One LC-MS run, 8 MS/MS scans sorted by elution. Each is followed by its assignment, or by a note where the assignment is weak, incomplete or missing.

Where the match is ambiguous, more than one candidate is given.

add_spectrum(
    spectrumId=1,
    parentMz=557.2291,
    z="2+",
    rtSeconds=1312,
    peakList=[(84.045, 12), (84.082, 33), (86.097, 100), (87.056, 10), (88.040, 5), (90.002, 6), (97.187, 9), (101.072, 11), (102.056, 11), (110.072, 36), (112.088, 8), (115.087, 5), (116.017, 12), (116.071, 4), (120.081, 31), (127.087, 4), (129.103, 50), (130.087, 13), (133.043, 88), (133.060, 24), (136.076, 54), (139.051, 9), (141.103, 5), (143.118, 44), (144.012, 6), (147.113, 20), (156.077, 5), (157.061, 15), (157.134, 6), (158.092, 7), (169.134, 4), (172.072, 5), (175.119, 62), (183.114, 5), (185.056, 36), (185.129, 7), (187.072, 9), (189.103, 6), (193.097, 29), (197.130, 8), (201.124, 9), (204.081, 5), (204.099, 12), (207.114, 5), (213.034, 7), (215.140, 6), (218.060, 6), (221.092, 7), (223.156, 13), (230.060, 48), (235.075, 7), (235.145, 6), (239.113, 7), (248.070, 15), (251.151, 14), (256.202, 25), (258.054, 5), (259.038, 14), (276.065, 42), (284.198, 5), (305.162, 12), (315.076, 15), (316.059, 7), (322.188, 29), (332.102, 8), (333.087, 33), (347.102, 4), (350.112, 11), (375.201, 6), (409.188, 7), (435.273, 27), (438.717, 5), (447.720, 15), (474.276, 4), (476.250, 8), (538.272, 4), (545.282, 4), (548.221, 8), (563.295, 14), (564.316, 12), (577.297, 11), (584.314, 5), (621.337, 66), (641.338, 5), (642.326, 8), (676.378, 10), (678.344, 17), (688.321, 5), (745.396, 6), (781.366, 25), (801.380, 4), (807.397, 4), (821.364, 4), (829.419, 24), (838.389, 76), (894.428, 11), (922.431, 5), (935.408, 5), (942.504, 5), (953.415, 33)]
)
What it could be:
- C(+57.02)DGC(+57.02)GE(+14.02)VFR: 55%
- something else: 45%
Peak annotations:
  175.119 y1
  322.188 y2
  564.316 y4
  621.337 y5
  781.366 y6
  838.389 y7
  953.415 y8
  276.065 b2
  333.087 b3
  158.092 y1-NH3
  305.162 y2-NH3
  821.364 y7-NH3
  935.408 y8-H2O
  258.054 b2-H2O
  315.076 b3-H2O
  133.043 a1
  248.070 a2
  548.221 prec-H2O++
  88.040 imm. D
  112.088 imm. R-NH3
  120.081 imm. F

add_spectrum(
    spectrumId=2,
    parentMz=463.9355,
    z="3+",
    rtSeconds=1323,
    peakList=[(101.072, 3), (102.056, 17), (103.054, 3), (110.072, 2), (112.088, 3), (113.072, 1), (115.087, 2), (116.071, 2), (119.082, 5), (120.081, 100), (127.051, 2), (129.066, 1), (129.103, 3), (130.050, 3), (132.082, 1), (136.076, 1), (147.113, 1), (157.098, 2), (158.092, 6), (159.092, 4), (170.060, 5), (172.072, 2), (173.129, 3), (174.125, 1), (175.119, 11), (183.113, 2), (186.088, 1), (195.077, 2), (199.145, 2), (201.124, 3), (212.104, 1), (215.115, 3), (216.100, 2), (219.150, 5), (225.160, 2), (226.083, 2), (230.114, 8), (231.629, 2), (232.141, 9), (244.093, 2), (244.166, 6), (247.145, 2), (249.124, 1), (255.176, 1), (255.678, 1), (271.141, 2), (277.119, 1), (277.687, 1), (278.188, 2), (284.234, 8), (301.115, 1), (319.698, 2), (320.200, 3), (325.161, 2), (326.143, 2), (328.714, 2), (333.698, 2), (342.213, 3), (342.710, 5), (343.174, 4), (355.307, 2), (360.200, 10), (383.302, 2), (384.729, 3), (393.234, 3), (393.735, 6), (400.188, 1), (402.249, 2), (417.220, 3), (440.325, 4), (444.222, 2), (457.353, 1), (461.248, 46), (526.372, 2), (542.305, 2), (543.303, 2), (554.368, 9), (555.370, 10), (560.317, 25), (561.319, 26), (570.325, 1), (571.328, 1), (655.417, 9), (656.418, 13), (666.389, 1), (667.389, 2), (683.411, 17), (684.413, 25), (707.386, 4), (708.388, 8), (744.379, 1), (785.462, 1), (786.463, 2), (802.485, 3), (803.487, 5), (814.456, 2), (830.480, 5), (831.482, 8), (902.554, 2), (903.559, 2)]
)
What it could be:
- IK(+42.05)VGNEFVTQGR: 90%
Bond coverage: 10 of 11
Peak annotations:
  175.119 y1
  232.141 y2
  360.200 y3
  461.248 y4
  560.317 y5
  707.386 y6
  284.234 b2
  383.302 b3
  440.325 b4
  554.368 b5
  277.687 b5++
  683.411 b6
  342.213 b6++
  830.480 b7
  158.092 y1-NH3
  215.115 y2-NH3
  343.174 y3-NH3
  444.222 y4-NH3
  542.305 y5-H2O
  666.389 b6-NH3
  333.698 b6-NH3++
  355.307 a3
  526.372 a5
  655.417 a6
  802.485 a7
  129.103 int(VG-CO)
  157.098 int(VG)
  172.072 int(GN)
  173.129 int(VT-CO)
  183.113 int(VT-H2O)
  186.088 int(QG)
  201.124 int(VT)
  212.104 int(TQ-H2O)
  216.100 int(NE-CO)
  219.150 int(FV-CO)
  226.083 int(NE-H2O)
  230.114 int(TQ)
  244.093 int(NE)
  247.145 int(FV)
  249.124 int(EF-CO)
  271.141 int(VGN)
  277.119 int(EF)
  301.115 int(GNE)
  101.072 imm. Q
  102.056 imm. E
  112.088 imm. R-NH3
  120.081 imm. F

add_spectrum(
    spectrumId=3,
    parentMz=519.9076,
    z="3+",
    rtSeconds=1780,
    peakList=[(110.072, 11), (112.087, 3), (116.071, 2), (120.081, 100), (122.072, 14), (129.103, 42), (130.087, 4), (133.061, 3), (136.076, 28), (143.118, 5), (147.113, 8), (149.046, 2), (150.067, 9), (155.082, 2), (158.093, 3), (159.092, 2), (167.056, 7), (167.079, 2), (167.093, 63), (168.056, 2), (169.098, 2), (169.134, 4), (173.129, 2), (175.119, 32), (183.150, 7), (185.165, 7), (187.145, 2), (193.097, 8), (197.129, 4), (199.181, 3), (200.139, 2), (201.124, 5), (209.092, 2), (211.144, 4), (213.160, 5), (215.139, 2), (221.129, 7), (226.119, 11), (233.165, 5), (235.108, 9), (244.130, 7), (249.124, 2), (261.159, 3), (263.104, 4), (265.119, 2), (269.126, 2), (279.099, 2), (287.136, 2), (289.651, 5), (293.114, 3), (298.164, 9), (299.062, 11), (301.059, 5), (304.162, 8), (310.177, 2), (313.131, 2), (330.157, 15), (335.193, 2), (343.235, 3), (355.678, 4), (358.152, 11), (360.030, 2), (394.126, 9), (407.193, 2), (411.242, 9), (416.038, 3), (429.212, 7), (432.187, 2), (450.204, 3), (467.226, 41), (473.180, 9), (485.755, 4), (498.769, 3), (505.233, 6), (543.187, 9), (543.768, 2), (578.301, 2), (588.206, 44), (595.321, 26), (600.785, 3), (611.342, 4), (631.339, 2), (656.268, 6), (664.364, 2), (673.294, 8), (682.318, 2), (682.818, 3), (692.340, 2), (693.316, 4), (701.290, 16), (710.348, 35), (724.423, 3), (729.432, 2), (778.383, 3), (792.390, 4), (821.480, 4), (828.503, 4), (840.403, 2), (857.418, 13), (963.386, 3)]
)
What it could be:
- (+57.02)-HYDDLFDKYER: 70%
- H(+57.02)YDDLFDKYER: 20%
These differ only in where the modification sits.
Protein: Vitellogenin B (A0A4Y5R7W2)
Position in protein: 644-654
Peak annotations under the best match:
  175.119 y1
  304.162 y2
  467.226 y3
  595.321 y4
  298.164 y4++
  710.348 y5
  355.678 y5++
  857.418 y6
  429.212 y6++
  485.755 y7++
  600.785 y9++
  682.318 y10++
  358.152 b2
  473.180 b3
  588.206 b4
  701.290 b5
  963.386 b7
  158.093 y1-NH3
  287.136 y2-NH3
  450.204 y3-NH3
  578.301 y4-NH3
  289.651 y4-NH3++
  692.340 y5-H2O
  693.316 y5-NH3
  167.093 a1
  330.157 a2
  673.294 a5
  233.165 int(LF-CO)
  235.108 int(FD-CO)
  244.130 int(DK)
  261.159 int(LF)
  263.104 int(FD)
  265.119 int(YE-CO)
  279.099 int(YD)
  293.114 int(YE)
  394.126 int(YDD)
  407.193 int(DKY)
  110.072 imm. H
  112.087 imm. R-NH3
  120.081 imm. F
  136.076 imm. Y
  682.818 y10++ M+1

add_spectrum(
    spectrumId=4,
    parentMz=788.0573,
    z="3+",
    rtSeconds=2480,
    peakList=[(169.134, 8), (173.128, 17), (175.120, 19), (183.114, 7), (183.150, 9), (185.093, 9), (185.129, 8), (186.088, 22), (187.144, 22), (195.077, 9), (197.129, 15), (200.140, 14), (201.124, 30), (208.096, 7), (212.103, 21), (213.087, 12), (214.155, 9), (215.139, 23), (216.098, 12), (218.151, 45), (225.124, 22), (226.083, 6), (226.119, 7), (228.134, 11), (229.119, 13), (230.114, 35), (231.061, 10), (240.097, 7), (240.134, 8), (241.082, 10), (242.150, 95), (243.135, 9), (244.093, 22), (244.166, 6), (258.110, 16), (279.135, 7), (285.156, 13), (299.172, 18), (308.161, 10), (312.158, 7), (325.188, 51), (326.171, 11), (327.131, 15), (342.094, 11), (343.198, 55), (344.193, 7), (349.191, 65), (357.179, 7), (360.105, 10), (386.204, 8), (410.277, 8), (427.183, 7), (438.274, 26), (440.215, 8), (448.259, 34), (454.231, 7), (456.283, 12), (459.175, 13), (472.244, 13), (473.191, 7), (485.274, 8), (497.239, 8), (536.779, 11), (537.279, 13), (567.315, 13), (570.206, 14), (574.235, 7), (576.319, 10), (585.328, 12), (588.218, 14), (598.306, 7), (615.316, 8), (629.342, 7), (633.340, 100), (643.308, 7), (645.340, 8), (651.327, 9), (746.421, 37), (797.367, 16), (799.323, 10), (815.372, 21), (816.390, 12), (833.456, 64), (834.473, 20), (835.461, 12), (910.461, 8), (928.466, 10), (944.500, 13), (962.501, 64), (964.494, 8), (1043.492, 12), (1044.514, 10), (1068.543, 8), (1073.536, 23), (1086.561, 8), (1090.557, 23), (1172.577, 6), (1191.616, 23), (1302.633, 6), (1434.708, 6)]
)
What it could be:
- IQTIEN(+0.98)DLDQTQESLGQVMAK: 95%
Bond coverage: 17 of 20
Protein: Tropomyosin (P31816)
Position in protein: 50-70
Peak annotations:
  218.151 y2
  349.191 y3
  448.259 y4
  576.319 y5
  633.340 y6
  746.421 y7
  833.456 y8
  962.501 y9
  1090.557 y10
  1191.616 y11
  242.150 b2
  343.198 b3
  456.283 b4
  585.328 b5
  815.372 b7
  928.466 b8
  1043.492 b9
  200.140 y2-H2O
  201.124 y2-NH3
  1073.536 y10-NH3
  536.779 y10-H2O++
  1302.633 y12-NH3
  651.327 y12-H2O++
  225.124 b2-NH3
  325.188 b3-H2O
  326.171 b3-NH3
  438.274 b4-H2O
  567.315 b5-H2O
  797.367 b7-H2O
  910.461 b8-H2O
  214.155 a2
  186.088 int(GQ)
  187.144 int(TI-CO)
  197.129 int(TI-H2O)
  212.103 int(QT-H2O)
  215.139 int(TI)
  216.098 int(DQ-CO)
  228.134 int(QV)
  229.119 int(DL)
  230.114 int(QT)
  231.061 int(N(+0.98)D)
  240.097 int(QE-H2O)
  243.135 int(IE)
  244.093 int(DQ)
  258.110 int(QE)
  285.156 int(GQV)
  299.172 int(LGQ)
  342.094 int(EN(+0.98)D-H2O)
  357.179 int(LDQ)
  360.105 int(EN(+0.98)D)
  386.204 int(SLGQ)
  459.175 int(N(+0.98)DLD)
  472.244 int(QTIE)
  473.191 int(IEN(+0.98)D)
  537.279 y10-H2O++ M+1

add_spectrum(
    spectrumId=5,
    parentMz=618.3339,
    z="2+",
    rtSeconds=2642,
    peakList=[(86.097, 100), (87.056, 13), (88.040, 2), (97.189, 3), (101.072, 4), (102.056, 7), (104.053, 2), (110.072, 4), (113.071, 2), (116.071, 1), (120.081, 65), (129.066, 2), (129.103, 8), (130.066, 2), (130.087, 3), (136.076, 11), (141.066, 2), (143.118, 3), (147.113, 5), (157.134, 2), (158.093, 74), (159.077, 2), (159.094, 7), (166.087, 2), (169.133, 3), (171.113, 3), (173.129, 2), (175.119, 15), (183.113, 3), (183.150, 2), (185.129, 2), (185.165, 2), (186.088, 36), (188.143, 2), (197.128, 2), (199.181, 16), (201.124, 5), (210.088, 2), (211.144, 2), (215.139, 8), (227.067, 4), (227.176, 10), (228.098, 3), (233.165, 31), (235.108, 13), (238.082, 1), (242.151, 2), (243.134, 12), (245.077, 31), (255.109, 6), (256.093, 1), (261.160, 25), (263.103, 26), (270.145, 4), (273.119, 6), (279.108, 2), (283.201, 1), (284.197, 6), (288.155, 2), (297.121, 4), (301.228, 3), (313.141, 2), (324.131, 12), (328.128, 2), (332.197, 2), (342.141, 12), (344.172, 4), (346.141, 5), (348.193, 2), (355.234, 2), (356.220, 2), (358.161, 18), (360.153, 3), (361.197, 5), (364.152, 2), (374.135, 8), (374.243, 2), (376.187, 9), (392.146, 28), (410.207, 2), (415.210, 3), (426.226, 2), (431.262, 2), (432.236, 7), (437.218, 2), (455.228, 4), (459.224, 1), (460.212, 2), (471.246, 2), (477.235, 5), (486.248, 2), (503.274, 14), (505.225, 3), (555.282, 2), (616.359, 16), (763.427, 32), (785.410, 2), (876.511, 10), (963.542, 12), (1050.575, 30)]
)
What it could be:
- (+57.02)-GASSLFLAAWR: 70%
- something else: 30%
Peak annotations:
  175.119 y1
  361.197 y2
  432.236 y3
  503.274 y4
  616.359 y5
  763.427 y6
  876.511 y7
  963.542 y8
  1050.575 y9
  186.088 b2
  273.119 b3
  360.153 b4
  344.172 y2-NH3
  415.210 y3-NH3
  486.248 y4-NH3
  255.109 b3-H2O
  342.141 b4-H2O
  455.228 b5-H2O
  87.056 a1
  158.093 a2
  141.066 int(AS-H2O)
  157.134 int(LA-CO)
  159.077 int(AS)
  173.129 int(SL-CO)
  183.113 int(SL-H2O)
  185.129 int(LA)
  201.124 int(SL)
  233.165 int(LF-CO)
  261.160 int(LF)
  270.145 int(SSL-H2O)
  288.155 int(SSL)
  332.197 int(FLA)
  348.193 int(SLF)
  374.243 int(LFL)
  86.097 imm. L/I
  120.081 imm. F
  159.094 imm. W

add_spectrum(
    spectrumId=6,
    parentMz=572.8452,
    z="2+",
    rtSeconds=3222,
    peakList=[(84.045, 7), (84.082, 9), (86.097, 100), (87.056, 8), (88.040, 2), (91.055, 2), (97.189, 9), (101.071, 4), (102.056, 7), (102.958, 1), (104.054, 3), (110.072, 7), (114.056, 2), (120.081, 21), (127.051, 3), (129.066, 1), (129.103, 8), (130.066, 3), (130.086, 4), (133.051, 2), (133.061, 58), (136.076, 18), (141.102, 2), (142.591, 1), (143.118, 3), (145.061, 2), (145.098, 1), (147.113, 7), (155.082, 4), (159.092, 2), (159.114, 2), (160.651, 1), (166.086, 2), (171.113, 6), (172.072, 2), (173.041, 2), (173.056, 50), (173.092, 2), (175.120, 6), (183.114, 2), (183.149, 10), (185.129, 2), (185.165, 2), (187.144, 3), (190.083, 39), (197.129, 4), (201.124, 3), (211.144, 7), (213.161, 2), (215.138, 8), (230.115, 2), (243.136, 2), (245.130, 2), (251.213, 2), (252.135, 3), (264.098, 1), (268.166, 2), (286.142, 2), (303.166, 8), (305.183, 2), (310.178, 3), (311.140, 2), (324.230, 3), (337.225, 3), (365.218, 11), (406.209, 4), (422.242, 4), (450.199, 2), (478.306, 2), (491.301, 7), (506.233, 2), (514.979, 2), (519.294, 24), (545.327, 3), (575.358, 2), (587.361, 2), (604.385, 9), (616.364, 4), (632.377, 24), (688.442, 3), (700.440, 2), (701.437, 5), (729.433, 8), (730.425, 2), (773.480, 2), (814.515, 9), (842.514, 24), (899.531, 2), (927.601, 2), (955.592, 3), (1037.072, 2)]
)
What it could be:
- IPGPPGLPILGN: 99%
Bond coverage: 9 of 11
Peak annotations:
  133.061 y1
  190.083 y2
  303.166 y3
  211.144 b2
  268.166 b3
  365.218 b4
  519.294 b6
  632.377 b7
  729.433 b8
  842.514 b9
  955.592 b10
  172.072 y2-H2O
  173.056 y2-NH3
  286.142 y3-NH3
  183.149 a2
  337.225 a4
  491.301 a6
  604.385 a7
  701.437 a8
  814.515 a9
  927.601 a10
  143.118 int(GL-CO)
  155.082 int(PG)
  171.113 int(GL)
  252.135 int(PGP)
  324.230 int(LPI)
  406.209 int(PGPPG)
  478.306 int(PGLPI)
  575.358 int(PPGLPI)
  86.097 imm. L/I
  87.056 imm. N

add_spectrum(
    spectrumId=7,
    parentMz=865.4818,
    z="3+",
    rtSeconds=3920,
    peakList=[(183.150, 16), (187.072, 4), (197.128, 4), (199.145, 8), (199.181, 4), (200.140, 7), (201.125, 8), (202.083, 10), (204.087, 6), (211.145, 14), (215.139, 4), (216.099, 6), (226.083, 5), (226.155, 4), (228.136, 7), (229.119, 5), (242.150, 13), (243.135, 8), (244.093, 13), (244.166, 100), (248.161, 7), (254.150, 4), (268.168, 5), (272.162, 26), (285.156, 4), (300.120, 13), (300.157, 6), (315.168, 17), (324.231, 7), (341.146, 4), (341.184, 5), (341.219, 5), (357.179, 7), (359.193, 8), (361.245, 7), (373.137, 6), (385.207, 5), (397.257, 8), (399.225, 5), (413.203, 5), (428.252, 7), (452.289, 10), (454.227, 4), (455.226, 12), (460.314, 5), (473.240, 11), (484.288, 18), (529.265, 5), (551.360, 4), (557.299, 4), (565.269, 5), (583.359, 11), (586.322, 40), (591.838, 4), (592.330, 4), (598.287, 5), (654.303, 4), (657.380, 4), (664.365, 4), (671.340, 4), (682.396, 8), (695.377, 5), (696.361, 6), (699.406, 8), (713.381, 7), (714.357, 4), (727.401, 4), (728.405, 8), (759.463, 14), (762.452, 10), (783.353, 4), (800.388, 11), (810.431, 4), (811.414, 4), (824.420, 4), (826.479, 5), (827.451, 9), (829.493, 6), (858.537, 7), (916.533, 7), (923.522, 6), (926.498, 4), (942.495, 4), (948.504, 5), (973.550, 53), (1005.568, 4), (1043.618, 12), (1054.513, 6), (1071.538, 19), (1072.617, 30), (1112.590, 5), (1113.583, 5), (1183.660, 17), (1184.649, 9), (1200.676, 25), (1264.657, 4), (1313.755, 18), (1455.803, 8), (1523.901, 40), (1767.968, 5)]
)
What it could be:
- (+57.02)-TISNLLENEPIIQVGSFVVSHLK: 75%
- something else: 25%
Peak annotations:
  397.257 y3
  484.288 y4
  583.359 y5
  829.493 y7
  916.533 y8
  973.550 y9
  1072.617 y10
  1200.676 y11
  1313.755 y12
  657.380 y12++
  1523.901 y14
  762.452 y14++
  272.162 b2
  359.193 b3
  473.240 b4
  586.322 b5
  699.406 b6
  942.495 b8
  1071.538 b9
  1183.660 y11-NH3
  591.838 y11-H2O++
  592.330 y11-NH3++
  254.150 b2-H2O
  341.184 b3-H2O
  455.226 b4-H2O
  810.431 b7-H2O
  811.414 b7-NH3
  1054.513 b9-NH3
  1264.657 b11-NH3
  244.166 a2
  183.150 int(PI-CO)
  199.145 int(VV)
  200.140 int(NL-CO)
  201.125 int(IS)
  202.083 int(SN)
  211.145 int(PI)
  215.139 int(LE-CO)
  216.099 int(EN-CO)
  226.083 int(EN-H2O)
  228.136 int(NL)
  242.150 int(IQ)
  243.135 int(LE)
  244.093 int(EN)
  285.156 int(QVG)
  315.168 int(ISN)
  324.231 int(PII)
  341.146 int(NEP)
  341.219 int(NLL)
  357.179 int(LEN)
  373.137 int(ENE)
  428.252 int(ISNL)
  452.289 int(PIIQ)
  551.360 int(PIIQV)

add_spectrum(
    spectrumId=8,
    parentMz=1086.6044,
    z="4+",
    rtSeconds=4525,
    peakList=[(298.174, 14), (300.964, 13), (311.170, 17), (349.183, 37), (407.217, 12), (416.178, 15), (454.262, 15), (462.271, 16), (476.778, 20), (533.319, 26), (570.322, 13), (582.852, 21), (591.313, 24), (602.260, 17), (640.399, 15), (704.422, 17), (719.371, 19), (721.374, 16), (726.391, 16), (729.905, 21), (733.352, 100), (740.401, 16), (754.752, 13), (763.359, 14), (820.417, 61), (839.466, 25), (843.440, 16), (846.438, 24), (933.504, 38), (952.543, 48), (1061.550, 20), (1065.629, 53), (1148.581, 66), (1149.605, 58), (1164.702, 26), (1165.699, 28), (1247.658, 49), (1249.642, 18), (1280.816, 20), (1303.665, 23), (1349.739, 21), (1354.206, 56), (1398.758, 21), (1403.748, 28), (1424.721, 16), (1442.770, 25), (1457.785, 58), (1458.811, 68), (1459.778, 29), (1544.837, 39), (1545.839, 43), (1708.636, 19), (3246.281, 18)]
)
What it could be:
- ILQVNDRIISVN(+0.98)GISLQNVDYATAVQVLRDSGDTVTLVIK with an M+2 precursor: 35%
- ILQVNDRIISVNGISLQN(+0.98)VDYATAVQVLRDSGDTVTLVIK with an M+2 precursor: 10%
- ILQVNDRIISVNGISLQNVDYATAVQVLRDSGDTVTLVIK with an M+3 precursor: 5%
- something else: 50%
The 1 Da shift has two readings: isotope or deamidation.
Peak annotations under the best match:
  1459.778 y27++
  839.466 b7
  952.543 b8
  476.778 b8++
  1065.629 b9
  533.319 b9++
  1349.739 b12-NH3

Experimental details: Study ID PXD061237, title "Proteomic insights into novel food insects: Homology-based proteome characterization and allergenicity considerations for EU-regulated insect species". Six edible insect species were profiled by nanoflow LC-MS/MS to build homology-based protein databases and detect allergens. The design compares species rather than treatments. Sample details: material: dried whole insect powder. The digest was prepared with trypsin. Note that the instrument was Q Exactive HF.